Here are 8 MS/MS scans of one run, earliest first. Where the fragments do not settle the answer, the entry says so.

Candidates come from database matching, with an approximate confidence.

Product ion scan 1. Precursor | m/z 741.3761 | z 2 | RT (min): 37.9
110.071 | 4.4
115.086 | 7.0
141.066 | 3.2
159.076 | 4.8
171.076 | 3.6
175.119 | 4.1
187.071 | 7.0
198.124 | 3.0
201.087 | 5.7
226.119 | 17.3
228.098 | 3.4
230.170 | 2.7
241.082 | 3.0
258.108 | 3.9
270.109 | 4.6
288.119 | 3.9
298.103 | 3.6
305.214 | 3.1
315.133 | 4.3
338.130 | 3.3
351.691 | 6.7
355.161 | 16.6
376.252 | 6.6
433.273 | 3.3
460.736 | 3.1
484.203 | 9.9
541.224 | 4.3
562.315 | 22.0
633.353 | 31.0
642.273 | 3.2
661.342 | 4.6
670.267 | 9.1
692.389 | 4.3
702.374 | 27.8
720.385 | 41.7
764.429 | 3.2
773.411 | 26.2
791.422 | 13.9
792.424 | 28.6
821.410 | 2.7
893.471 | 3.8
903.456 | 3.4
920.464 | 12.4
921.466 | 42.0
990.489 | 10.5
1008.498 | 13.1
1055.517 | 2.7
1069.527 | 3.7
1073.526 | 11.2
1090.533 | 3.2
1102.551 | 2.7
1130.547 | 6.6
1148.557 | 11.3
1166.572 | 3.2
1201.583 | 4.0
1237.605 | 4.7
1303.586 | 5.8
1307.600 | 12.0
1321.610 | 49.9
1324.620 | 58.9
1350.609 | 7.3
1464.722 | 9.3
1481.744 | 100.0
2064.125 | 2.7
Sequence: [+304.2071]-SWNETFHTR - 0.90
Modifications: a TMTpro tag on the N-terminus; Observed mass: 1480.738 Da; Residues whose order the peaks leave open: S1-E4, T5-F6, H7-T8
Peak labels:
110.071 | 4.4 imm(H)
115.086 | 7.0 ?
141.066 | 3.2 ?
159.076 | 4.8 ?
171.076 | 3.6 ?
175.119 | 4.1 y1
187.071 | 7.0 ?
198.124 | 3.0 ?
201.087 | 5.7 ?
226.119 | 17.3 ?
228.098 | 3.4 ?
230.170 | 2.7 ?
241.082 | 3.0 ?
258.108 | 3.9 ?
270.109 | 4.6 ?
288.119 | 3.9 ?
298.103 | 3.6 ?
305.214 | 3.1 tag ion
315.133 | 4.3 ?
338.130 | 3.3 ?
351.691 | 6.7 ?
355.161 | 16.6 ?
376.252 | 6.6 ?
433.273 | 3.3 ?
460.736 | 3.1 ?
484.203 | 9.9 ?
541.224 | 4.3 ?
562.315 | 22.0 ?
633.353 | 31.0 ?
642.273 | 3.2 ?
661.342 | 4.6 y5
670.267 | 9.1 ?
692.389 | 4.3 ?
702.374 | 27.8 ?
720.385 | 41.7 ?
764.429 | 3.2 ?
773.411 | 26.2 ?
791.422 | 13.9 ?
792.424 | 28.6 ?
821.410 | 2.7 b4
893.471 | 3.8 ?
903.456 | 3.4 ?
920.464 | 12.4 ?
921.466 | 42.0 ?
990.489 | 10.5 ?
1008.498 | 13.1 ?
1055.517 | 2.7 ?
1069.527 | 3.7 b6
1073.526 | 11.2 ?
1090.533 | 3.2 ?
1102.551 | 2.7 ?
1130.547 | 6.6 ?
1148.557 | 11.3 ?
1166.572 | 3.2 ?
1201.583 | 4.0 ?
1237.605 | 4.7 ?
1303.586 | 5.8 ?
1307.600 | 12.0 ?
1321.610 | 49.9 ?
1324.620 | 58.9 ?
1350.609 | 7.3 ?
1464.722 | 9.3 ?
1481.744 | 100.0 precursor
2064.125 | 2.7 ?

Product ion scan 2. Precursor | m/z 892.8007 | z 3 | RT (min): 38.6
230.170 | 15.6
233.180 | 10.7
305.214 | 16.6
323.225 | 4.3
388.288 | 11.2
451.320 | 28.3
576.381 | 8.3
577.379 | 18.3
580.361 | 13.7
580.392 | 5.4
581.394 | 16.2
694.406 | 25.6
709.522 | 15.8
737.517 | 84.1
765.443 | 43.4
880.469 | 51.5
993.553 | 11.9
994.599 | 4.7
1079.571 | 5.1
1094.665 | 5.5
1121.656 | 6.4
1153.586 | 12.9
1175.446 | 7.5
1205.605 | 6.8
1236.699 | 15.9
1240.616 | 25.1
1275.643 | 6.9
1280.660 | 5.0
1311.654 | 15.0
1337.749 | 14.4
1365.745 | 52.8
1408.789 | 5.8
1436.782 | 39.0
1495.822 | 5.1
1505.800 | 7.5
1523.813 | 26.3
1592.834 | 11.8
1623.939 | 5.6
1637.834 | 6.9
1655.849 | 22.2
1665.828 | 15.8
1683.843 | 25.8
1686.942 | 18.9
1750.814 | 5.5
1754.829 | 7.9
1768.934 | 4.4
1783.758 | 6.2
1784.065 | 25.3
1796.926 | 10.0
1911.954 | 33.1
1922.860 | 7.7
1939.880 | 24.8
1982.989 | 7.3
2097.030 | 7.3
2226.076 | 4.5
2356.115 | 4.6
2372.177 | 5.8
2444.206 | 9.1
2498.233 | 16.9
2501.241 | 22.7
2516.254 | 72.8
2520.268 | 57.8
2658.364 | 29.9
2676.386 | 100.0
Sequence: [+304.2071]-K[+304.2071]PC[+57.0215]QNEASC[+57.0215]IDANEK[+304.2071] - 0.99
Modifications: a TMTpro tag on the N-terminus, a TMTpro tag on K1, carbamidomethylation on C3, carbamidomethylation on C9 and a TMTpro tag on K15; Species: Rattus norvegicus; Observed mass: 2675.380 Da; Residues whose order the peaks leave open: P2-C3, Q4-N5
Peak labels:
230.170 | 15.6 ?
233.180 | 10.7 ?
305.214 | 16.6 tag ion
323.225 | 4.3 ?
388.288 | 11.2 ?
451.320 | 28.3 y1
576.381 | 8.3 ?
577.379 | 18.3 ?
580.361 | 13.7 y2
580.392 | 5.4 ?
581.394 | 16.2 ?
694.406 | 25.6 y3
709.522 | 15.8 a1
737.517 | 84.1 b1
765.443 | 43.4 y4
880.469 | 51.5 y5
993.553 | 11.9 y6
994.599 | 4.7 b3
1079.571 | 5.1 ?
1094.665 | 5.5 ?
1121.656 | 6.4 ?
1153.586 | 12.9 y7
1175.446 | 7.5 ?
1205.605 | 6.8 ?
1236.699 | 15.9 b5
1240.616 | 25.1 y8
1275.643 | 6.9 ?
1280.660 | 5.0 ?
1311.654 | 15.0 y9
1337.749 | 14.4 a6
1365.745 | 52.8 b6
1408.789 | 5.8 a7
1436.782 | 39.0 b7
1495.822 | 5.1 a8
1505.800 | 7.5 b8-H2O
1523.813 | 26.3 b8
1592.834 | 11.8 ?
1623.939 | 5.6 ?
1637.834 | 6.9 ?
1655.849 | 22.2 a9
1665.828 | 15.8 b9-H2O
1683.843 | 25.8 b9
1686.942 | 18.9 ?
1750.814 | 5.5 ?
1754.829 | 7.9 ?
1768.934 | 4.4 a10
1783.758 | 6.2 ?
1784.065 | 25.3 ?
1796.926 | 10.0 b10
1911.954 | 33.1 b11
1922.860 | 7.7 y14-NH3
1939.880 | 24.8 y14
1982.989 | 7.3 b12
2097.030 | 7.3 b13
2226.076 | 4.5 b14
2356.115 | 4.6 ?
2372.177 | 5.8 ?
2444.206 | 9.1 ?
2498.233 | 16.9 ?
2501.241 | 22.7 ?
2516.254 | 72.8 ?
2520.268 | 57.8 ?
2658.364 | 29.9 ?
2676.386 | 100.0 precursor

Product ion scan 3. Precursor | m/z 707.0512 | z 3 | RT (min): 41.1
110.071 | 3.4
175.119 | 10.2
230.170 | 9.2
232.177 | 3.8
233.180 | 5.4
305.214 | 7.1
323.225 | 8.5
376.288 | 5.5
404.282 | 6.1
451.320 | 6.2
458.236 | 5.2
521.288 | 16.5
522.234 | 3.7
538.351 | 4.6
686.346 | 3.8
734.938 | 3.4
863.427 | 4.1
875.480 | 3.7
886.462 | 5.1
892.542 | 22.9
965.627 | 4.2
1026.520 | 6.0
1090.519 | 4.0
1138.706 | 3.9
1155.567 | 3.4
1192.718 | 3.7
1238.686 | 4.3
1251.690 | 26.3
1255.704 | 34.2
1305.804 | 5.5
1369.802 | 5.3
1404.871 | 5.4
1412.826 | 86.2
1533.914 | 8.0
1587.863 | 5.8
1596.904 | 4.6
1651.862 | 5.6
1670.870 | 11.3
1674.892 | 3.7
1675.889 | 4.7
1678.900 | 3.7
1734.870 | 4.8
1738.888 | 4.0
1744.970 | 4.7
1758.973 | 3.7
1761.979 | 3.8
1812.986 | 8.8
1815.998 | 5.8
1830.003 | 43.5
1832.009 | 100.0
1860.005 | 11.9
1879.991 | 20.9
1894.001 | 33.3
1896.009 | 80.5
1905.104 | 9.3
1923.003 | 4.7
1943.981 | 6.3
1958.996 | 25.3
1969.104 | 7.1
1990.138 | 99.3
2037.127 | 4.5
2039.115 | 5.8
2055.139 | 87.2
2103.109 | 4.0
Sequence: [+304.2071]-VK[+304.2071]EGM[+15.9949]SIVEAM[+15.9949]ER - 0.90
Modifications: a TMTpro tag on the N-terminus, a TMTpro tag on K2, oxidation on M5 and oxidation on M11; Observed mass: 2118.132 Da; Residues whose order the peaks leave open: K2-E3, G4-S6, A10-M11
Peak labels:
110.071 | 3.4 ?
175.119 | 10.2 y1
230.170 | 9.2 ?
232.177 | 3.8 ?
233.180 | 5.4 ?
305.214 | 7.1 tag ion
323.225 | 8.5 ?
376.288 | 5.5 a1
404.282 | 6.1 b1
451.320 | 6.2 ?
458.236 | 5.2 y4-CH4SO
521.288 | 16.5 ?
522.234 | 3.7 y4
538.351 | 4.6 ?
686.346 | 3.8 y6-CH4SO
734.938 | 3.4 b8++
863.427 | 4.1 y7
875.480 | 3.7 ?
886.462 | 5.1 y8-CH4SO
892.542 | 22.9 ?
965.627 | 4.2 b3
1026.520 | 6.0 ?
1090.519 | 4.0 y10-CH4SO
1138.706 | 3.9 ?
1155.567 | 3.4 ?
1192.718 | 3.7 b6-CH4SO
1238.686 | 4.3 ?
1251.690 | 26.3 ?
1255.704 | 34.2 ?
1305.804 | 5.5 b7-CH4SO
1369.802 | 5.3 b7
1404.871 | 5.4 b8-CH4SO
1412.826 | 86.2 ?
1533.914 | 8.0 b9-CH4SO
1587.863 | 5.8 ?
1596.904 | 4.6 ?
1651.862 | 5.6 y12-CH4SO
1670.870 | 11.3 ?
1674.892 | 3.7 ?
1675.889 | 4.7 ?
1678.900 | 3.7 ?
1734.870 | 4.8 ?
1738.888 | 4.0 ?
1744.970 | 4.7 ?
1758.973 | 3.7 ?
1761.979 | 3.8 ?
1812.986 | 8.8 ?
1815.998 | 5.8 b11
1830.003 | 43.5 ?
1832.009 | 100.0 ?
1860.005 | 11.9 ?
1879.991 | 20.9 ?
1894.001 | 33.3 ?
1896.009 | 80.5 ?
1905.104 | 9.3 ?
1923.003 | 4.7 ?
1943.981 | 6.3 ?
1958.996 | 25.3 ?
1969.104 | 7.1 ?
1990.138 | 99.3 ?
2037.127 | 4.5 ?
2039.115 | 5.8 ?
2055.139 | 87.2 ?
2103.109 | 4.0 ?

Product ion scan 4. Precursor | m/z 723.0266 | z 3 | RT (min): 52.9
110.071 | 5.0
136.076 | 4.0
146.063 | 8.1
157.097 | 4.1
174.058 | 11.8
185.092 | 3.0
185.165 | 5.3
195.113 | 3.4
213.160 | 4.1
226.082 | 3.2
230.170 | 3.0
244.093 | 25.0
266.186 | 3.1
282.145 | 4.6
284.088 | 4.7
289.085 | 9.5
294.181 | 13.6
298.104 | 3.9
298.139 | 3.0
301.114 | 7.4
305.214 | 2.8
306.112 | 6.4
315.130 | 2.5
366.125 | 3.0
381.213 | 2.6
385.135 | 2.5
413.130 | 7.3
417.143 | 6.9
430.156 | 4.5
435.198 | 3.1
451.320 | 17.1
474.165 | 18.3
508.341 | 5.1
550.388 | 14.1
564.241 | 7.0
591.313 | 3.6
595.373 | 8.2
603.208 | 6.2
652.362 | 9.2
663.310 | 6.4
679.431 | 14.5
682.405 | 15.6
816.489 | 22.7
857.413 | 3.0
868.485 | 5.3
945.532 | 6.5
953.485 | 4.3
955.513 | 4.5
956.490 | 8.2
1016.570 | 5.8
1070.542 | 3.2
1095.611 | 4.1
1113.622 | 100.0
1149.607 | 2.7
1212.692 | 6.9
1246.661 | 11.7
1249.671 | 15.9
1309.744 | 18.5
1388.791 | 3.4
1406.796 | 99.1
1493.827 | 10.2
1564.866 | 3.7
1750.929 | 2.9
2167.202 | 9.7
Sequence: [+42.0106]-MDQGEASPPVPAEHEVK[+304.2071] - 0.99
Modifications: acetylation on the N-terminus and a TMTpro tag on K17; Species: Rattus norvegicus; Observed mass: 2166.058 Da; Residues whose order the peaks leave open: none
Peak labels:
110.071 | 5.0 imm(H)
136.076 | 4.0 ?
146.063 | 8.1 a1
157.097 | 4.1 int(SP-CO)
174.058 | 11.8 b1
185.092 | 3.0 int(SP)
185.165 | 5.3 ?
195.113 | 3.4 int(PP)
213.160 | 4.1 ?
226.082 | 3.2 ?
230.170 | 3.0 ?
244.093 | 25.0 int(DQ)
266.186 | 3.1 ?
282.145 | 4.6 int(SPP)
284.088 | 4.7 ?
289.085 | 9.5 b2
294.181 | 13.6 int(PPV)
298.104 | 3.9 ?
298.139 | 3.0 int(PAE)
301.114 | 7.4 int(DQG)
305.214 | 2.8 tag ion
306.112 | 6.4 ?
315.130 | 2.5 int(QGE)
366.125 | 3.0 ?
381.213 | 2.6 int(SPPV)
385.135 | 2.5 ?
413.130 | 7.3 ?
417.143 | 6.9 b3
430.156 | 4.5 int(DQGE)
435.198 | 3.1 int(PAEH)
451.320 | 17.1 y1
474.165 | 18.3 b4
508.341 | 5.1 ?
550.388 | 14.1 y2
564.241 | 7.0 int(PAEHE)
591.313 | 3.6 int(PPVPAE)
595.373 | 8.2 ?
603.208 | 6.2 b5
652.362 | 9.2 ?
663.310 | 6.4 int(PAEHEV)
679.431 | 14.5 y3
682.405 | 15.6 ?
816.489 | 22.7 y4
857.413 | 3.0 ?
868.485 | 5.3 ?
945.532 | 6.5 y5
953.485 | 4.3 ?
955.513 | 4.5 ?
956.490 | 8.2 ?
1016.570 | 5.8 y6
1070.542 | 3.2 ?
1095.611 | 4.1 y7-H2O
1113.622 | 100.0 y7
1149.607 | 2.7 ?
1212.692 | 6.9 y8
1246.661 | 11.7 ?
1249.671 | 15.9 ?
1309.744 | 18.5 y9
1388.791 | 3.4 y10-H2O
1406.796 | 99.1 y10
1493.827 | 10.2 y11
1564.866 | 3.7 y12
1750.929 | 2.9 y14
2167.202 | 9.7 ?

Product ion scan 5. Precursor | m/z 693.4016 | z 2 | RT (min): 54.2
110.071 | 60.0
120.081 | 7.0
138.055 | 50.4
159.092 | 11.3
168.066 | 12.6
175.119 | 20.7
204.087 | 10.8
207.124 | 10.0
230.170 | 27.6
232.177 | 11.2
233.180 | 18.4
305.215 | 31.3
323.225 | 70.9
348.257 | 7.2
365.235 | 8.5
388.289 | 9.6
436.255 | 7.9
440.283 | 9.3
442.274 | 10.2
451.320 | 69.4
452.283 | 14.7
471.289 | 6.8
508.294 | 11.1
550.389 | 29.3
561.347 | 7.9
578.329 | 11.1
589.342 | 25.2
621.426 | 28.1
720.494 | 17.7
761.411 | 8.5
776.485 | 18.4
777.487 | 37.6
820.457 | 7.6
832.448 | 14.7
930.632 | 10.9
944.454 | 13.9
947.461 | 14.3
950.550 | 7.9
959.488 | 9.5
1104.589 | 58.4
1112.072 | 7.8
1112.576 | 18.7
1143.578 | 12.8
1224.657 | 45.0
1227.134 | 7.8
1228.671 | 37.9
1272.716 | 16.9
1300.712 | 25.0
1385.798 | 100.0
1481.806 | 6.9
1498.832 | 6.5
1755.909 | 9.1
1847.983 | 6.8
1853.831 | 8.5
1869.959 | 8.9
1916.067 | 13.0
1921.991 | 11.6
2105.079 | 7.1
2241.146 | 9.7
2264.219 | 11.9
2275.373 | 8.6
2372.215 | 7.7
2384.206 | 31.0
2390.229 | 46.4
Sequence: [+304.2071]-MAALEDK[+304.2071] - 0.80; alternatively [+304.2071]-MVPTSDK[+304.2071] - 0.10
Observed mass: 1384.789 Da
Peak labels, taking the likeliest candidate:
110.071 | 60.0 ?
120.081 | 7.0 ?
138.055 | 50.4 ?
159.092 | 11.3 ?
168.066 | 12.6 ?
175.119 | 20.7 ?
204.087 | 10.8 ?
207.124 | 10.0 ?
230.170 | 27.6 ?
232.177 | 11.2 ?
233.180 | 18.4 ?
305.215 | 31.3 tag ion
323.225 | 70.9 ?
348.257 | 7.2 ?
365.235 | 8.5 ?
388.289 | 9.6 ?
436.255 | 7.9 b1
440.283 | 9.3 ?
442.274 | 10.2 ?
451.320 | 69.4 y1
452.283 | 14.7 ?
471.289 | 6.8 ?
508.294 | 11.1 ?
550.389 | 29.3 ?
561.347 | 7.9 ?
578.329 | 11.1 b3
589.342 | 25.2 ?
621.426 | 28.1 ?
720.494 | 17.7 ?
761.411 | 8.5 ?
776.485 | 18.4 ?
777.487 | 37.6 ?
820.457 | 7.6 b5
832.448 | 14.7 ?
930.632 | 10.9 ?
944.454 | 13.9 ?
947.461 | 14.3 ?
950.550 | 7.9 y6
959.488 | 9.5 ?
1104.589 | 58.4 ?
1112.072 | 7.8 ?
1112.576 | 18.7 ?
1143.578 | 12.8 ?
1224.657 | 45.0 ?
1227.134 | 7.8 ?
1228.671 | 37.9 ?
1272.716 | 16.9 ?
1300.712 | 25.0 ?
1385.798 | 100.0 precursor
1481.806 | 6.9 ?
1498.832 | 6.5 ?
1755.909 | 9.1 ?
1847.983 | 6.8 ?
1853.831 | 8.5 ?
1869.959 | 8.9 ?
1916.067 | 13.0 ?
1921.991 | 11.6 ?
2105.079 | 7.1 ?
2241.146 | 9.7 ?
2264.219 | 11.9 ?
2275.373 | 8.6 ?
2372.215 | 7.7 ?
2384.206 | 31.0 ?
2390.229 | 46.4 ?

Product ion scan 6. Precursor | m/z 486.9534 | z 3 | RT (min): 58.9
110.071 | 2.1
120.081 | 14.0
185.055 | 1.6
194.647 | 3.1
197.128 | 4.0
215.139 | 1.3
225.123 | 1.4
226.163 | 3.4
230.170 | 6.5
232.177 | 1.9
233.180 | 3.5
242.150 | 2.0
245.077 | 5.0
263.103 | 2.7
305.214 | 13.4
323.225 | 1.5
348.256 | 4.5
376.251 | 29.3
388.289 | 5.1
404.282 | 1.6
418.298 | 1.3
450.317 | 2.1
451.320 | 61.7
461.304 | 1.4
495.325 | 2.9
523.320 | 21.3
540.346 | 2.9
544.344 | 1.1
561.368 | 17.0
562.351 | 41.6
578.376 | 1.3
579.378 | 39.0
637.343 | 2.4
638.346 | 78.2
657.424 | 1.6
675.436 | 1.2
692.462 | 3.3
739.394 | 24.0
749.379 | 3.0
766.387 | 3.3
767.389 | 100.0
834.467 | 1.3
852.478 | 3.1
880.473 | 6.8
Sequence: [+304.2071]-AFDELQK[+304.2071] - 0.99
Modifications: a TMTpro tag on the N-terminus and a TMTpro tag on K7; Species: Rattus norvegicus; Observed mass: 1457.838 Da; Residues whose order the peaks leave open: none
Peak labels:
110.071 | 2.1 ?
120.081 | 14.0 imm(F)
185.055 | 1.6 ?
194.647 | 3.1 ?
197.128 | 4.0 ?
215.139 | 1.3 ?
225.123 | 1.4 ?
226.163 | 3.4 y1++
230.170 | 6.5 ?
232.177 | 1.9 ?
233.180 | 3.5 ?
242.150 | 2.0 int(LQ)
245.077 | 5.0 int(DE)
263.103 | 2.7 int(FD)
305.214 | 13.4 tag ion
323.225 | 1.5 ?
348.256 | 4.5 a1
376.251 | 29.3 b1
388.289 | 5.1 ?
404.282 | 1.6 ?
418.298 | 1.3 ?
450.317 | 2.1 ?
451.320 | 61.7 y1
461.304 | 1.4 ?
495.325 | 2.9 a2
523.320 | 21.3 b2
540.346 | 2.9 ?
544.344 | 1.1 ?
561.368 | 17.0 y2-H2O
562.351 | 41.6 y2-NH3
578.376 | 1.3 ?
579.378 | 39.0 y2
637.343 | 2.4 ?
638.346 | 78.2 b3
657.424 | 1.6 ?
675.436 | 1.2 y3-NH3
692.462 | 3.3 y3
739.394 | 24.0 a4
749.379 | 3.0 b4-H2O
766.387 | 3.3 ?
767.389 | 100.0 b4
834.467 | 1.3 ?
852.478 | 3.1 a5
880.473 | 6.8 b5

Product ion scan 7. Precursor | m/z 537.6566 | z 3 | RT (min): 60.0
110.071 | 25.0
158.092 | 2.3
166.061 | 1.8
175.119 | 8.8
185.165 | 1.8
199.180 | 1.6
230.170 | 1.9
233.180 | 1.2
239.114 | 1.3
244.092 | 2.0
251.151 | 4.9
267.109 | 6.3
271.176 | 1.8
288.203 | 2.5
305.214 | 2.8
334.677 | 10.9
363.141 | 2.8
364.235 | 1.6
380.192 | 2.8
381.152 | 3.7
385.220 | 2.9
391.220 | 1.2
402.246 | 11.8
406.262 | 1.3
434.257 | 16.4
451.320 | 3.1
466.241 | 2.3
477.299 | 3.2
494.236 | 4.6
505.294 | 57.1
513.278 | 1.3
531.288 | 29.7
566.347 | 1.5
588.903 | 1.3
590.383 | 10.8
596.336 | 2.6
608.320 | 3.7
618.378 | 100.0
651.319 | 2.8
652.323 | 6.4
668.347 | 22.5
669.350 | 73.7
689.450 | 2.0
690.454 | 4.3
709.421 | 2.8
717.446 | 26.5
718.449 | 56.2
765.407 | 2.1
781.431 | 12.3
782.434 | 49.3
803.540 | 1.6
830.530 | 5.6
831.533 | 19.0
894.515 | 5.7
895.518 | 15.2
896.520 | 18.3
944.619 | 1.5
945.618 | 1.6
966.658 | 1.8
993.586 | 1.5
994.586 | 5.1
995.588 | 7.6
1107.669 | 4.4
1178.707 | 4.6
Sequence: [+304.2071]-EALVIIHENIR - 0.99
Modifications: a TMTpro tag on the N-terminus; Observed mass: 1609.948 Da; Residues whose order the peaks leave open: none
Peak labels:
110.071 | 25.0 imm(H)
158.092 | 2.3 y1-NH3
166.061 | 1.8 ?
175.119 | 8.8 y1
185.165 | 1.8 ?
199.180 | 1.6 ?
230.170 | 1.9 ?
233.180 | 1.2 ?
239.114 | 1.3 int(HE-CO)
244.092 | 2.0 int(EN)
251.151 | 4.9 int(IH)
267.109 | 6.3 int(HE)
271.176 | 1.8 y2-NH3
288.203 | 2.5 y2
305.214 | 2.8 tag ion
334.677 | 10.9 y5++
363.141 | 2.8 int(HEN-H2O)
364.235 | 1.6 int(IIH)
380.192 | 2.8 int(IHE)
381.152 | 3.7 int(HEN)
385.220 | 2.9 y3-NH3
391.220 | 1.2 y6++
402.246 | 11.8 y3
406.262 | 1.3 a1
434.257 | 16.4 b1
451.320 | 3.1 ?
466.241 | 2.3 ?
477.299 | 3.2 a2
494.236 | 4.6 int(IHEN)
505.294 | 57.1 b2
513.278 | 1.3 y4-H2O
531.288 | 29.7 y4
566.347 | 1.5 ?
588.903 | 1.3 ?
590.383 | 10.8 a3
596.336 | 2.6 ?
608.320 | 3.7 ?
618.378 | 100.0 b3
651.319 | 2.8 y5-NH3
652.323 | 6.4 ?
668.347 | 22.5 y5
669.350 | 73.7 ?
689.450 | 2.0 a4
690.454 | 4.3 ?
709.421 | 2.8 ?
717.446 | 26.5 b4
718.449 | 56.2 ?
765.407 | 2.1 ?
781.431 | 12.3 y6
782.434 | 49.3 ?
803.540 | 1.6 ?
830.530 | 5.6 b5
831.533 | 19.0 ?
894.515 | 5.7 y7
895.518 | 15.2 ?
896.520 | 18.3 ?
944.619 | 1.5 ?
945.618 | 1.6 ?
966.658 | 1.8 ?
993.586 | 1.5 y8
994.586 | 5.1 ?
995.588 | 7.6 ?
1107.669 | 4.4 ?
1178.707 | 4.6 ?

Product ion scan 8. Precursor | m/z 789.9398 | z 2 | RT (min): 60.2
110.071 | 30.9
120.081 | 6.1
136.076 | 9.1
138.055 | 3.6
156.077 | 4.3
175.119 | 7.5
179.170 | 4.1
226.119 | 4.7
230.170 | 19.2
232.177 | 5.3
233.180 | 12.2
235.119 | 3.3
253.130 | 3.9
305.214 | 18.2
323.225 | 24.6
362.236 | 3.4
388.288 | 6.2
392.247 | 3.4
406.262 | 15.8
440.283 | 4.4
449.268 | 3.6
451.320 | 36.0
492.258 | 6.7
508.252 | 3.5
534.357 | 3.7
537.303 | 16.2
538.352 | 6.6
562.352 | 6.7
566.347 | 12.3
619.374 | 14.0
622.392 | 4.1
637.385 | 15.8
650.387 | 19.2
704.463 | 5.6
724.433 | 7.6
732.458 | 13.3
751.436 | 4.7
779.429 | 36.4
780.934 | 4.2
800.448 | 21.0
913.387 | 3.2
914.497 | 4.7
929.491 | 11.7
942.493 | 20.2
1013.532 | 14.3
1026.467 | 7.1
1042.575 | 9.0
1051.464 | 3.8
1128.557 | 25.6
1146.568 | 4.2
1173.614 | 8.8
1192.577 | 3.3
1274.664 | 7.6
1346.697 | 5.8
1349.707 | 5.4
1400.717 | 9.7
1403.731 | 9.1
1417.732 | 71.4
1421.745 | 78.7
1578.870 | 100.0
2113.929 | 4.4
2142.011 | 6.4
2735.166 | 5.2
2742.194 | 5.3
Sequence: [+304.2071]-TMLEYADK[+304.2071] - 0.99
Modifications: a TMTpro tag on the N-terminus and a TMTpro tag on K8; Observed mass: 1577.865 Da; Residues whose order the peaks leave open: none
Peak labels:
110.071 | 30.9 ?
120.081 | 6.1 ?
136.076 | 9.1 imm(Y)
138.055 | 3.6 ?
156.077 | 4.3 ?
175.119 | 7.5 ?
179.170 | 4.1 ?
226.119 | 4.7 ?
230.170 | 19.2 ?
232.177 | 5.3 ?
233.180 | 12.2 ?
235.119 | 3.3 ?
253.130 | 3.9 ?
305.214 | 18.2 tag ion
323.225 | 24.6 ?
362.236 | 3.4 ?
388.288 | 6.2 ?
392.247 | 3.4 ?
406.262 | 15.8 b1
440.283 | 4.4 ?
449.268 | 3.6 ?
451.320 | 36.0 y1
492.258 | 6.7 ?
508.252 | 3.5 ?
534.357 | 3.7 ?
537.303 | 16.2 b2
538.352 | 6.6 ?
562.352 | 6.7 ?
566.347 | 12.3 y2
619.374 | 14.0 y3-H2O
622.392 | 4.1 a3
637.385 | 15.8 y3
650.387 | 19.2 b3
704.463 | 5.6 ?
724.433 | 7.6 ?
732.458 | 13.3 ?
751.436 | 4.7 a4
779.429 | 36.4 b4
780.934 | 4.2 precursor-H2O++
800.448 | 21.0 y4
913.387 | 3.2 ?
914.497 | 4.7 a5
929.491 | 11.7 y5
942.493 | 20.2 b5
1013.532 | 14.3 b6
1026.467 | 7.1 ?
1042.575 | 9.0 y6
1051.464 | 3.8 ?
1128.557 | 25.6 b7
1146.568 | 4.2 ?
1173.614 | 8.8 y7
1192.577 | 3.3 ?
1274.664 | 7.6 ?
1346.697 | 5.8 ?
1349.707 | 5.4 ?
1400.717 | 9.7 ?
1403.731 | 9.1 ?
1417.732 | 71.4 ?
1421.745 | 78.7 ?
1578.870 | 100.0 precursor
2113.929 | 4.4 ?
2142.011 | 6.4 ?
2735.166 | 5.2 ?
2742.194 | 5.3 ?

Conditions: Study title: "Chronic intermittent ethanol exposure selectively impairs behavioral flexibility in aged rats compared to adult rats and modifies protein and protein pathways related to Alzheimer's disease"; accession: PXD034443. The sample originates from Rattus norvegicus. Sample conditions: material: hippocampus; time: aged (70 weeks old at start); tmt mix: ethanol gavage and water gavage rats; fraction: 2. Digestion: trypsin. Instrument | Q Exactive HF.